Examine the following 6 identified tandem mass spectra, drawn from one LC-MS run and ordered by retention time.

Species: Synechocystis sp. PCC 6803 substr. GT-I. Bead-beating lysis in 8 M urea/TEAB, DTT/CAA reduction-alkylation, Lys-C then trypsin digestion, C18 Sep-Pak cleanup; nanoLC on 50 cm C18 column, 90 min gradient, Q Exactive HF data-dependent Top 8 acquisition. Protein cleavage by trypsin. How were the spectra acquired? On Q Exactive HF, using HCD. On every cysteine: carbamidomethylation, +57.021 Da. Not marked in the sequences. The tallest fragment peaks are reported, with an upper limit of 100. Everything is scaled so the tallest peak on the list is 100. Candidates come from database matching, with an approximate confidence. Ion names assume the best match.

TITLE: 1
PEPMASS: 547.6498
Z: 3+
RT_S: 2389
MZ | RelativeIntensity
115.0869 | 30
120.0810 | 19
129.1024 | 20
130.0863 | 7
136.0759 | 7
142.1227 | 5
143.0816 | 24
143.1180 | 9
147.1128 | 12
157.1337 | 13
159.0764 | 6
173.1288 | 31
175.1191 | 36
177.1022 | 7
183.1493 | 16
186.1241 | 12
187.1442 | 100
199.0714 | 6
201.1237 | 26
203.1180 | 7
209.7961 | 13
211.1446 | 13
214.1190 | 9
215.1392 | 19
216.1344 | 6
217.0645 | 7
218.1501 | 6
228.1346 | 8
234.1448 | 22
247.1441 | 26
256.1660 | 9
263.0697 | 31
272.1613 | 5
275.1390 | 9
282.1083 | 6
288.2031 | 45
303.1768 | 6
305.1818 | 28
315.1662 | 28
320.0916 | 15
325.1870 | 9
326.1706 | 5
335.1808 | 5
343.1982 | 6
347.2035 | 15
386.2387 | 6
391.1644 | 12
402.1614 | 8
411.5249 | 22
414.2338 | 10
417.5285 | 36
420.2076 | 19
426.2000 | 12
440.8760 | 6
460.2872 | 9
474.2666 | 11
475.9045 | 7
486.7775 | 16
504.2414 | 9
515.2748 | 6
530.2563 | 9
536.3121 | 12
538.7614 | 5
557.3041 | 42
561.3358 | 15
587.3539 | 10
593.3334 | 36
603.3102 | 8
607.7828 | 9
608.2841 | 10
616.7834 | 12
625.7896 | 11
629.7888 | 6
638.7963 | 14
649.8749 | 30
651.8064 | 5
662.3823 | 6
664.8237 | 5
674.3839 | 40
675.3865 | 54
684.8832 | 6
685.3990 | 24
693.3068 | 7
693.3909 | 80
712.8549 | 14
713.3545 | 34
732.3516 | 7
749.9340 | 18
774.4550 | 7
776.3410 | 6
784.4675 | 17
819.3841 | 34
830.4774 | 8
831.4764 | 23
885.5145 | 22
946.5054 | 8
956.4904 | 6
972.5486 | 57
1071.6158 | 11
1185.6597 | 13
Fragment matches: y1+ 175.1191, y5+ 557.3041, y6+ 685.3990, y7+ 784.4675, y8+ 885.5145, y9+ 972.5486, y9++ 486.7775, y10+ 1071.6158, y10++ 536.3121, y11+ 1185.6597, y11++ 593.3334, y12++ 649.8749, y13++ 693.3909, y14++ 749.9340, b2+ 143.0816, b3+ 256.1660, b4+ 343.1982, y13-NH3++ 684.8832, b4-H2O+ 325.1870, a2+ 115.0869, internal AIS 272.1613, internal SIN 315.1662, internal SINV 414.2338
Best match: AAISINVSTVKPLGDR (confidence 0.99)
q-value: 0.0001
Protein match: Co-chaperonin GroES (groES, Q05971)
Neutral mass: 1639.928 Da

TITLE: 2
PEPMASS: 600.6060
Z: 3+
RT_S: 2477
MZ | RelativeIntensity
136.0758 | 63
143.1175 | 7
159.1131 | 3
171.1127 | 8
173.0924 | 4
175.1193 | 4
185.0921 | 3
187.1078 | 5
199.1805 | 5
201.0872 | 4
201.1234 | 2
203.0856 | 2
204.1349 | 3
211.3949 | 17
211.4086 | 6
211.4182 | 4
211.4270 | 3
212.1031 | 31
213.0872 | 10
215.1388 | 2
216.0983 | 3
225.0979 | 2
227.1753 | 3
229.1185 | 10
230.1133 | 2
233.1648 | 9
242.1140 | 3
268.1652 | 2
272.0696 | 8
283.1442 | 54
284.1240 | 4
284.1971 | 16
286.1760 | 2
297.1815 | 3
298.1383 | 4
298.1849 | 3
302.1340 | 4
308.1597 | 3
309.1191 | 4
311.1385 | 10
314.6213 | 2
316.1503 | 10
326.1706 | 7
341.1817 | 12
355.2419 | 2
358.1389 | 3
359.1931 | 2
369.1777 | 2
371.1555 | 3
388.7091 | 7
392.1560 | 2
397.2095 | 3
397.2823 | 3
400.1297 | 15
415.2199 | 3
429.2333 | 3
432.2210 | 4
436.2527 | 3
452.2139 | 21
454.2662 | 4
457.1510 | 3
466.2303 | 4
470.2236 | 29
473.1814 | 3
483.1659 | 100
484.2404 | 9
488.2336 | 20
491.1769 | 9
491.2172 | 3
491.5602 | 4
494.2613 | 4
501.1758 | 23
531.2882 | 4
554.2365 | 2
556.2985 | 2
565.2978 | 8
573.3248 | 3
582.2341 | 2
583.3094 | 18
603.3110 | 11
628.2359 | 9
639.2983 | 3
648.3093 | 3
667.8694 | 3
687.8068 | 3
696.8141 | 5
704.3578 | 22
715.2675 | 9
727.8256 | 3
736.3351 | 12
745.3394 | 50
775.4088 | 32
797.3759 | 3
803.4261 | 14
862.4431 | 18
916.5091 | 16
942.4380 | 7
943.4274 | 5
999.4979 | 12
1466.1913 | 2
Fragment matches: y1+ 175.1193, y3+ 432.2210, y4+ 531.2882, y6+ 775.4088, y7+ 862.4431, y8+ 999.4979, y10++ 639.2983, y11++ 696.8141, y12++ 745.3394, b2+ 311.1385, y11-H2O++ 687.8068, y12-H2O++ 736.3351, a2+ 283.1442, internal PDYD 491.1769, internal PDYDH 628.2359, internal PDYDHS 715.2675, Imm-Y 136.0758
Best match: YFPDYDHSPFVQER (confidence 0.99)
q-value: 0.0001
Protein match: Slr1855 protein (slr1855, P73606)
Neutral mass: 1798.796 Da

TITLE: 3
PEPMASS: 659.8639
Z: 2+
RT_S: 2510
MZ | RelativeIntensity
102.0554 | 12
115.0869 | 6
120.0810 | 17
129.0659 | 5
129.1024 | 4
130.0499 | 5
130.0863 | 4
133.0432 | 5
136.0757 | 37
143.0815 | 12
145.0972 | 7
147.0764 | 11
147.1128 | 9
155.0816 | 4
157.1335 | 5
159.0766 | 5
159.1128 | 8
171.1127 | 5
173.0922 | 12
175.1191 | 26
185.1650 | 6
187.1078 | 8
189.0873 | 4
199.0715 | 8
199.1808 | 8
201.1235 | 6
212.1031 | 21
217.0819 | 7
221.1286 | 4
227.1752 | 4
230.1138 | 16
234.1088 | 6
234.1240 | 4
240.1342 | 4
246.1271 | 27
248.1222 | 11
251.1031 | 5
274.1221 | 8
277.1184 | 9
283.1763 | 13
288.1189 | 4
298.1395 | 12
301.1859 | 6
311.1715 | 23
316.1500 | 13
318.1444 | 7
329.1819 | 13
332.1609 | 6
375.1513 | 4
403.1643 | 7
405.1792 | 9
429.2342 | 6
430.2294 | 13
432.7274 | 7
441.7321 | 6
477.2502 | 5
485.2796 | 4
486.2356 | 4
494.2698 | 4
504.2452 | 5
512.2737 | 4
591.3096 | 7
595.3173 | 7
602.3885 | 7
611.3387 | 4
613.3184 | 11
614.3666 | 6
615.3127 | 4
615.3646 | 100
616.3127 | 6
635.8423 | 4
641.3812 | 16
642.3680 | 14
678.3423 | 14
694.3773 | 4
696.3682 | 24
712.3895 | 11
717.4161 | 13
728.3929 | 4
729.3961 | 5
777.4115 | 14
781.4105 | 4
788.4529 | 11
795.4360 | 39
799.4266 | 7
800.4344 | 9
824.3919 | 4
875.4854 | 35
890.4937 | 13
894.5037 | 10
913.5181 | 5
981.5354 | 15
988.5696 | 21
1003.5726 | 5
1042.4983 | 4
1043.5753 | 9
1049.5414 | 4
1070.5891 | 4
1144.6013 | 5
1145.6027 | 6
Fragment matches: y1+ 147.1128, y7+ 591.3096, y8+ 678.3423, y9+ 777.4115, y10+ 890.4937, y11+ 1003.5726, b3+ 316.1500, b4+ 429.2342, b6+ 641.3812, y1-H2O+ 129.1024, y1-NH3+ 130.0863, y2-NH3+ 187.1078, b3-H2O+ 298.1395
Best match: DSIILVSGATGTGK (confidence 0.90)
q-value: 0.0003
Protein match: Circadian clock protein KaiC3 (kaiC3, P74503)
Neutral mass: 1317.713 Da

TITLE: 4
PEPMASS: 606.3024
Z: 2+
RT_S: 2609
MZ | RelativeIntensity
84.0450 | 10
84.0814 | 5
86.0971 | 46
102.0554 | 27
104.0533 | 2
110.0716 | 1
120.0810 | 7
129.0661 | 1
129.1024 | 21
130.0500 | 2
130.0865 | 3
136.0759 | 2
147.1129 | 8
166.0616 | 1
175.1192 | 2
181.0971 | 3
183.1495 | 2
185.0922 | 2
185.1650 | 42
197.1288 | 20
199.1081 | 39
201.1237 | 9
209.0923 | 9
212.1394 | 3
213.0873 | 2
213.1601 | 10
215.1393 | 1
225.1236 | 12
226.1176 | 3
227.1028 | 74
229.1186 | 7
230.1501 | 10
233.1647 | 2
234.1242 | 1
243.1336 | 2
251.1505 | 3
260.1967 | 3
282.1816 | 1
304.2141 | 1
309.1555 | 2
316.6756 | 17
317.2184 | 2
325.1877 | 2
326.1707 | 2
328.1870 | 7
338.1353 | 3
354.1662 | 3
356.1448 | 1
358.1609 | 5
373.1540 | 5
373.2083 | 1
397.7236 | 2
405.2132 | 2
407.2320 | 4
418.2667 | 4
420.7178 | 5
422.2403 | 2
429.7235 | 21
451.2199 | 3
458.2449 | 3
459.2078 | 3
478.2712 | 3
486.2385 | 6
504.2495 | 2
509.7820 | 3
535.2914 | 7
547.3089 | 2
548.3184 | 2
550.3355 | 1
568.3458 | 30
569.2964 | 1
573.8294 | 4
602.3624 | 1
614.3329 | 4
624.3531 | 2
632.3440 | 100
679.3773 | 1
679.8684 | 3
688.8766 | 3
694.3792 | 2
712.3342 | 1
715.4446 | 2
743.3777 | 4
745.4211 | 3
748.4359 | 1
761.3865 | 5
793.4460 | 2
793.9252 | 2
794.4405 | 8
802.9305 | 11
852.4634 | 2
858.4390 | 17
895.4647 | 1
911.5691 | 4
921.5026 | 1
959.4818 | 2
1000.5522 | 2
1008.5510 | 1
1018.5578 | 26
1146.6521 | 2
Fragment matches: y1+ 147.1129, y2+ 260.1967, y3+ 407.2320, y4+ 478.2712, y5+ 535.2914, y6+ 632.3440, y6++ 316.6756, y7+ 761.3865, y8+ 858.4390, y8++ 429.7235, b2+ 225.1236, b3+ 354.1662, b4+ 451.2199, y1-H2O+ 129.1024, y1-NH3+ 130.0865, y6-CH4SO+ 568.3458, y7-H2O+ 743.3777, y8-CH4SO+ 794.4405, y8-CH4SO++ 397.7236, y8-H2O++ 420.7178, a1+ 84.0450, a2+ 197.1288, a3+ 326.1707, internal PGA 226.1176, internal EPE-H2O 338.1353, internal EPE 356.1448, internal PGAM[+15.9949] 373.1540, internal PGAM[+15.9949]L 486.2385, Imm-K-NH3 84.0814, Imm-L/I 86.0971, Imm-E 102.0554, Imm-M 104.0533
Best match: [-17.0265]-QLEPEPGAM[+15.9949]LK (confidence 0.99)
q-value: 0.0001
Protein match: Small ribosomal subunit protein bS1A (rps1A, P73530)
Neutral mass: 1210.590 Da
Likely interfering peptide: LVDLETKPQVFETGIK, charge 3, m/z 606.34; its peaks: b2+ 213.1601, y3+ 317.2184, b3+ 328.1870, y4+ 418.2667, y5+ 547.3089, y6+ 694.3792, y7+ 793.4460, y8+ 921.5026, y9+ 1018.5578, y10+ 1146.6521

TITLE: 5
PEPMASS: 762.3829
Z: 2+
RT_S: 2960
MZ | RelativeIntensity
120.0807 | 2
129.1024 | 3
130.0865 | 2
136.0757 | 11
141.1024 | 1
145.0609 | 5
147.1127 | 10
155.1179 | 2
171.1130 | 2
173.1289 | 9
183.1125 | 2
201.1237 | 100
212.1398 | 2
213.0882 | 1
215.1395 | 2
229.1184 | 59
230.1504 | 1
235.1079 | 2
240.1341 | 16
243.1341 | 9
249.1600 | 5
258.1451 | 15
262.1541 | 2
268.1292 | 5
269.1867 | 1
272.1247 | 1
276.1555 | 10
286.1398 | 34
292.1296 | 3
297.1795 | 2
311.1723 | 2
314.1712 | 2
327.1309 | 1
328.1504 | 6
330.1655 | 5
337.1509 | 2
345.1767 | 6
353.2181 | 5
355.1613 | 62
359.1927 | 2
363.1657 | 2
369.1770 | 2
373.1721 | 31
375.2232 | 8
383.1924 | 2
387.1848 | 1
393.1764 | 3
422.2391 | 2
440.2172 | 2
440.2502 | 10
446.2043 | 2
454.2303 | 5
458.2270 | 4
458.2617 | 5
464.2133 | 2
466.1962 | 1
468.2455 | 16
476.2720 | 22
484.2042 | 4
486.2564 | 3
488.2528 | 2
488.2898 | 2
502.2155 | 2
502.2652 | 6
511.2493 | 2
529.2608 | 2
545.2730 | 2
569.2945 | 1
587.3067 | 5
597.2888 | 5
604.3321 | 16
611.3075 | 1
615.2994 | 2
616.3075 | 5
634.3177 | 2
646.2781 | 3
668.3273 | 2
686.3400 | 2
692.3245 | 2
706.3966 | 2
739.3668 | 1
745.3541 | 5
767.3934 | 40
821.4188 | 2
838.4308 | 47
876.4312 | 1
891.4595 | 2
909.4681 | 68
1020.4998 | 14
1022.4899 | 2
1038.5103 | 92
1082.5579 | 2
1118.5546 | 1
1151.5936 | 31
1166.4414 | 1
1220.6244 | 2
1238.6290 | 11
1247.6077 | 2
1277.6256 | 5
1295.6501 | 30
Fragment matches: y1+ 147.1127, y2+ 276.1555, y3+ 375.2232, y4+ 476.2720, y5+ 604.3321, y6+ 767.3934, y7+ 838.4308, y8+ 909.4681, y9+ 1038.5103, y10+ 1151.5936, y11+ 1238.6290, y12+ 1295.6501, b2+ 229.1184, b3+ 286.1398, b4+ 373.1721, b5+ 486.2564, b6+ 615.2994, b7+ 686.3400, y1-H2O+ 129.1024, y1-NH3+ 130.0865, y4-H2O+ 458.2617, y5-NH3+ 587.3067, y8-H2O+ 891.4595, y9-H2O+ 1020.4998, y9-NH3++ 511.2493, y11-H2O+ 1220.6244, y11-NH3++ 611.3075, b3-H2O+ 268.1292, b4-H2O+ 355.1613, b5-H2O+ 468.2455, b6-H2O+ 597.2888, b7-H2O+ 668.3273, b8-H2O+ 739.3668, a2+ 201.1237, a3+ 258.1451, a4+ 345.1767, internal GS 145.0609, internal LG 171.1130, internal IE-CO 215.1395, internal AY 235.1079, internal IE 243.1341, internal EAA 272.1247, internal YQ 292.1296, internal IEA 314.1712, internal SIE 330.1655, internal AYQ 363.1657, internal GSIE 387.1848, internal YQT 393.1764, internal QTVE 458.2270, internal AYQT 464.2133, Imm-Y 136.0757
Best match: DLGSIEAAYQTVEK (confidence 0.99)
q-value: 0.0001
Protein match: Phosphoribosylaminoimidazole-succinocarboxamide synthase (purC, P73471)
Neutral mass: 1522.751 Da

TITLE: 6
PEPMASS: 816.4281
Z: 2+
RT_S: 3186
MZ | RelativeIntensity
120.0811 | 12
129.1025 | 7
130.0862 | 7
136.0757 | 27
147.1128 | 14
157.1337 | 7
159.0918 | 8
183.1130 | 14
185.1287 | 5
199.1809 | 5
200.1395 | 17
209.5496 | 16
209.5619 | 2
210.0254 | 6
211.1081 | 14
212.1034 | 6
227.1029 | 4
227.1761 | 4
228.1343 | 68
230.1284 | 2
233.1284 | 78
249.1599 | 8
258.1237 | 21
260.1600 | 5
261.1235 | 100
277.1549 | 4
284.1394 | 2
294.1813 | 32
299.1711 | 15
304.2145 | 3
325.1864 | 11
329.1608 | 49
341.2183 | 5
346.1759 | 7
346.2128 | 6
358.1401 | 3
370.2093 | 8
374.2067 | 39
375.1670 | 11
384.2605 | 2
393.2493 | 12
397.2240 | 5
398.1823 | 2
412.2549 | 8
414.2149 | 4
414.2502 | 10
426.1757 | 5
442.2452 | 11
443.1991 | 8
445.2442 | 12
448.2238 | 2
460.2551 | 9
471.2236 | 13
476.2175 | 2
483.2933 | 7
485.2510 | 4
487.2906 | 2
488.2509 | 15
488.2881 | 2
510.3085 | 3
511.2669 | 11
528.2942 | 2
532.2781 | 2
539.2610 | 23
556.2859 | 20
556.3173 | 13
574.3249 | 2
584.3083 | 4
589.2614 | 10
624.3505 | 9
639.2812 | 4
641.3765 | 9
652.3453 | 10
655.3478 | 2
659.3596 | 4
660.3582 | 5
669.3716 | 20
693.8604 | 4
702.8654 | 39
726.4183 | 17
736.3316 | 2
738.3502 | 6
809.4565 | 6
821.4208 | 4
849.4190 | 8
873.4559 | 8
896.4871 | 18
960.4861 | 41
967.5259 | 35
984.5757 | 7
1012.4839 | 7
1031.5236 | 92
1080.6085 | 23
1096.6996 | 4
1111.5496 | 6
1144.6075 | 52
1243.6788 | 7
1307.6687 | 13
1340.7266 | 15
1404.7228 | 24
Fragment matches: y1+ 147.1128, y2+ 294.1813, y3+ 393.2493, y4+ 556.3173, y6+ 726.4183, y7+ 873.4559, y8+ 960.4861, y9+ 1031.5236, y10+ 1144.6075, y11+ 1307.6687, y12+ 1404.7228, y12++ 702.8654, b2+ 228.1343, b3+ 325.1864, b4+ 488.2509, y1-H2O+ 129.1025, y1-NH3+ 130.0862, y2-NH3+ 277.1549, y7-CH4SO+ 809.4565, y8-CH4SO+ 896.4871, y9-CH4SO+ 967.5259, y10-CH4SO+ 1080.6085, y11-CH4SO+ 1243.6788, y12-CH4SO+ 1340.7266, y12-H2O++ 693.8604, b2-NH3+ 211.1081, b4-NH3+ 471.2236, b5-NH3+ 584.3083, b6-NH3+ 655.3478, a2+ 200.1395, a4+ 460.2551, internal IA-CO 157.1337, internal IA 185.1287, internal NP 212.1034, internal PY-CO 233.1284, internal PY 261.1235, internal PYI 374.2067, internal NPY 375.1670, internal PYIA 445.2442, internal PYIAS 532.2781, Imm-F 120.0811, Imm-Y 136.0757
Best match: LNPYIASM[+15.9949]GIYVFK (confidence 0.99)
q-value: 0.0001
Protein match: Glucose-1-phosphate adenylyltransferase (glgC, P52415)
Neutral mass: 1630.842 Da